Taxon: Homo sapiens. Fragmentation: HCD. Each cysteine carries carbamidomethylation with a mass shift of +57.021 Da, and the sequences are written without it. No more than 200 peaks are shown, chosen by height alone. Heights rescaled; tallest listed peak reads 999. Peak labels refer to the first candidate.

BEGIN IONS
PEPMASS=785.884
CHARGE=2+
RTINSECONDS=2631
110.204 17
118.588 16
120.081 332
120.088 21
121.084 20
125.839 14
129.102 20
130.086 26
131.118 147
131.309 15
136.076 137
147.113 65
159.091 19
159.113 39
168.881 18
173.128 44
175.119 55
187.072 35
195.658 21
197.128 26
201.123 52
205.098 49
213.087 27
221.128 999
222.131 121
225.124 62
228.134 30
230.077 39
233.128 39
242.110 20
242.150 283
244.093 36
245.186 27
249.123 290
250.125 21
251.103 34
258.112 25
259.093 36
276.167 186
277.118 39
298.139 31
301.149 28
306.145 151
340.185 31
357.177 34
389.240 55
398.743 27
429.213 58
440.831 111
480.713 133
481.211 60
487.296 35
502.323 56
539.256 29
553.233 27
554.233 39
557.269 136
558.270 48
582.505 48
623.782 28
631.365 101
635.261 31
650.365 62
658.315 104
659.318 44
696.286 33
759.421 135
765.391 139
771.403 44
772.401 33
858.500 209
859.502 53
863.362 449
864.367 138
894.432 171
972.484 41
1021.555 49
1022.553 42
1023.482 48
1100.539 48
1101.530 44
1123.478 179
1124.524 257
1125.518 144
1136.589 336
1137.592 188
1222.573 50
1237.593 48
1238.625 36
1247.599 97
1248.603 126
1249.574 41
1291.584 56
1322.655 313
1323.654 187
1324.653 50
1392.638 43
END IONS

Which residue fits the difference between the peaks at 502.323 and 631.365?
Subtraction gives 129.042, which matches the residue mass of glutamate (E) (129.043).

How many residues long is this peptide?
13 amino acid residues.

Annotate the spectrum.
y1+ +K at 147.113, y3+ +LE at 389.240, y4+ +L at 502.323, y5+ +E at 631.365, y6+ +Q at 759.421, y7+ +V at 858.500, y8+ +Y at 1021.555, y9+ +N(deam) at 1136.589, y11+ +GE at 1322.655, b2+ +TF at 249.123, b3+ +G at 306.145, y1-H2O+ at 129.102, y1-NH3+ at 130.086, y10-NH3+ at 1248.603, a2+ at 221.128, int GE at 187.072, int FG at 205.098, int VQ at 228.134, int VQE at 357.177, imm. F at 120.081, imm. Y at 136.076, imm. F isotope at 121.084, a2+ isotope at 222.131, b2+ isotope at 250.125, y7+ isotope at 859.502, y8+ isotope at 1022.553, y9+ isotope at 1137.592, y11+ isotope at 1323.654, y11+ 2nd isotope at 1324.653

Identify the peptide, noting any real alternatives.
1. TFGEN(deam)YVQELLEK (0.99)